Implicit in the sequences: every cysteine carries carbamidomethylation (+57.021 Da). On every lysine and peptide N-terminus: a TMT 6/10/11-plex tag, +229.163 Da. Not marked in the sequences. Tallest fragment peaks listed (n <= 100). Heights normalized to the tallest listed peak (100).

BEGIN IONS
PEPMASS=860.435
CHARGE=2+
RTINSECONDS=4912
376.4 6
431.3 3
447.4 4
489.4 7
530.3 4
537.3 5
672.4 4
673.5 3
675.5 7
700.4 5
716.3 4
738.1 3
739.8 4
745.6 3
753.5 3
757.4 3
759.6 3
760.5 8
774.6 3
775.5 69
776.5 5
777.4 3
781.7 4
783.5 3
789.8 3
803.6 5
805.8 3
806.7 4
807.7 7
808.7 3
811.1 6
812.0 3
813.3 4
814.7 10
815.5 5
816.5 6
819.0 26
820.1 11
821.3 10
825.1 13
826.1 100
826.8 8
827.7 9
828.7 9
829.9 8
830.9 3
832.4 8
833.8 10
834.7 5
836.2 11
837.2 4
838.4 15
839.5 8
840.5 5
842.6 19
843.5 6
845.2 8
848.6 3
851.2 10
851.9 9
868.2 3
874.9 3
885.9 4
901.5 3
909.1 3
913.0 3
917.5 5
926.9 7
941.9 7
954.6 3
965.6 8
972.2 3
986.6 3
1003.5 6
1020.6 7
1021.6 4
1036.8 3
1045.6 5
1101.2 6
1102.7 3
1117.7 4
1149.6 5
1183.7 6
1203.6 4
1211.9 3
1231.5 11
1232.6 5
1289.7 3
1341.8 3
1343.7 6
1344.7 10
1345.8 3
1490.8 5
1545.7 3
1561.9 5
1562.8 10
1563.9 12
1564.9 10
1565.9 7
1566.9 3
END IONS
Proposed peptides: {"FCYGCQGELK": "fairly confident"}
Mods: only the fixed ones
Elemental formula: C70[13C]8H120N16[15N]2O21S2
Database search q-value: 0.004
Precursor neutral mass: 1718.855 Da
Fragment matches: 1231.5 is b8, 851.2 is p-18(2+), 1344.7 is b9, 675.5 is y4, 1020.6 is y7, 489.4 is y2, 1183.7 is y8, 1343.7 is y9, 376.4 is y1, 1003.5 is y7-17, 803.6 is y5, 1045.6 is b6, 537.3 is b2, 1232.6 is b8 M+1, 700.4 is b3, 917.5 is b5, 1021.6 is y7 M+1, 1345.8 is b9 M+1, 757.4 is b4

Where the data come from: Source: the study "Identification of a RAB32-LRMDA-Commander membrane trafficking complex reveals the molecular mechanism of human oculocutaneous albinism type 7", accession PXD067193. Organism of origin: Homo sapiens. Sample details: material: GFP-trap pulldown from cultured cells; treatment: GFP-trap pull-down; method: TMT 10plex, high-pH fractionated, SPS-MS3, Proteome Discoverer result file. The enzyme used for digestion was trypsin. Which fragmentation method? CID. Expect fragment mass errors of up to 0.5 m/z.